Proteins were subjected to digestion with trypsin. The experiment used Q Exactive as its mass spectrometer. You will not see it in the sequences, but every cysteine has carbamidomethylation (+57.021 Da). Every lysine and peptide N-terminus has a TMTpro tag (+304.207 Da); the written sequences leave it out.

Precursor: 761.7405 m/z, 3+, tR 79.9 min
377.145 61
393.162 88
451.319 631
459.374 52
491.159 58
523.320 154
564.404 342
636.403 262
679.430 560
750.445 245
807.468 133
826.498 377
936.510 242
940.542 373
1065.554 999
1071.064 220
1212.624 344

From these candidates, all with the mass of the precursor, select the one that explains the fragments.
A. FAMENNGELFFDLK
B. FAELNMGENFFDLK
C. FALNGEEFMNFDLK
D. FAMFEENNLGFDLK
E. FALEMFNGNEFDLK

The answer is C. Counting the matched b and y ions gives 5 for A, 5 for B, 12 for C, 5 for D and 6 for E.

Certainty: probable
Explained peaks: internal-NFD 377.15 | internal-FMN 393.16 | y1 451.32 | b2 523.32 | y2 564.40 | b3 636.40 | y3 679.43 | b4 750.45 | b5 807.47 | y4 826.50 | b6 936.51 | y5 940.54 | b7 1065.55 | b8 1212.62